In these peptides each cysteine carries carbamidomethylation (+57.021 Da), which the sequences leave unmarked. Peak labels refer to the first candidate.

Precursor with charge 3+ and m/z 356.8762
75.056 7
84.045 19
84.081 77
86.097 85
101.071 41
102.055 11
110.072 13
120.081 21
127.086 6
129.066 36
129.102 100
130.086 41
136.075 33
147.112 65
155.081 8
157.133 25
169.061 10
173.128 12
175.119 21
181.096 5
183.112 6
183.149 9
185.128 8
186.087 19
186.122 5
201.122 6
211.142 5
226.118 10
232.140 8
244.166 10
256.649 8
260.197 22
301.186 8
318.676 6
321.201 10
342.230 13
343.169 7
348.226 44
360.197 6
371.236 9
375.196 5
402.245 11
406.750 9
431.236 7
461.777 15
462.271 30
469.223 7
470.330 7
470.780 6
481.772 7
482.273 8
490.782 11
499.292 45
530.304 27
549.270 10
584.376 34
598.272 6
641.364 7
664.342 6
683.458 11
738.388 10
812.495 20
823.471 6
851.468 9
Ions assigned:
147.112 y_1 +K
260.197 y_2 +L
470.330 y_4 +PI
683.458 y_6 +GR
342.230 y_6^2
812.495 y_7 +E
406.750 y_7^2
470.780 y_8^2 +Q
499.292 y_9^2 +G
129.066 b_2 +AG
129.102 y_1-H2O
130.086 y_1-NH3
461.777 y_8-H2O^2
462.271 y_8-NH3^2
490.782 y_9-NH3^2
101.071 a_2
343.169 internal-EGR
84.045 E-H2O immonium
84.081 K-NH3 immonium
86.097 L/I immonium
102.055 E immonium
Match: AGQEGRPILK
Match confidence: 0.99
Modified residues: none
Formula: C46H81N15O14
Mass error: -1.8 ppm
Share of listed intensity explained: 57%
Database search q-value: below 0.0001
Observed mass: 1067.607 Da
Order not fixed by the main ion series: G5-R6, P7-I8

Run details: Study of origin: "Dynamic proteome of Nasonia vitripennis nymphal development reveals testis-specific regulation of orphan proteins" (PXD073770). The sample was taken from Nasonia vitripennis. Cleaved with trypsin. Instrument used: Q Exactive HF.